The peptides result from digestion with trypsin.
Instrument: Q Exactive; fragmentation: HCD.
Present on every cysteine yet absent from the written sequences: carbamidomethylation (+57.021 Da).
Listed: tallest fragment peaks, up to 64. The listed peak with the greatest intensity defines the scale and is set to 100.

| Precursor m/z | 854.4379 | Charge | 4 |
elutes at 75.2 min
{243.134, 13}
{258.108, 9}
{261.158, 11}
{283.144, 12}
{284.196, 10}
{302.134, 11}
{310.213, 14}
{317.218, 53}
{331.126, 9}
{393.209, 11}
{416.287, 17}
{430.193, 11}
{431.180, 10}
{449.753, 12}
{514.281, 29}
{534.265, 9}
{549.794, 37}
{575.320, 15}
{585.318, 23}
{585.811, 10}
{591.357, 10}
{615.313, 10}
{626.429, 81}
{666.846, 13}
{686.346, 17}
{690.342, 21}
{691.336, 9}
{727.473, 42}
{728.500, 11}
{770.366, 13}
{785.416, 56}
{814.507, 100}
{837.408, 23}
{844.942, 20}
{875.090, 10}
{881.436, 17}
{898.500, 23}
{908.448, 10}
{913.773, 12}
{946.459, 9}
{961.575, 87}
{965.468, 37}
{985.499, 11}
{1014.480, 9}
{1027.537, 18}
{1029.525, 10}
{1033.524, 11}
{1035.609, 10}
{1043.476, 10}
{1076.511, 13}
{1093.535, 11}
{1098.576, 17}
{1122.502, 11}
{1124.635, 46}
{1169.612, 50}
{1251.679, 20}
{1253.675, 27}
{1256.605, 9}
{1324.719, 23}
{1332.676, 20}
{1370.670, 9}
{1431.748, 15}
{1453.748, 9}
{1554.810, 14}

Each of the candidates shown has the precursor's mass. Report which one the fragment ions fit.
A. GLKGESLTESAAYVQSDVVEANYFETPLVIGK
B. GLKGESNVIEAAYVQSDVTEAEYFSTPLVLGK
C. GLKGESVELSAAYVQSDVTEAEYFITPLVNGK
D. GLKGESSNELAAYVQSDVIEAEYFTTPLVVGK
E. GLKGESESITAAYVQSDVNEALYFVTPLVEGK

B, peptide GLKGESNVIEAAYVQSDVTEAEYFSTPLVLGK.

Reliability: 99%
Fragment ions: y8 = 814.51, y9 = 961.58, y6 = 626.43, b8 = 785.42, y3 = 317.22, b12 = 1169.61, y10 = 1124.64, y7 = 727.47, b11++ = 549.79, b10++ = 514.28, y11 = 1253.68, b12++ = 585.32, b9 = 898.50, y12 = 1324.72, b13 = 1332.68, b10 = 1027.54, b7 = 686.35, y4 = 416.29, b17++ = 881.44, b11 = 1098.58, b14 = 1431.75, int(PLV) = 310.21, y14 = 1554.81, int(IE) = 243.13, b13++ = 666.85, b9++ = 449.75, int(SDV) = 302.13, int(ESNV) = 430.19, y19-NH3++ = 1033.52, b8++ = 393.21, int(TEAE) = 431.18, int(ESN) = 331.13, y13 = 1453.75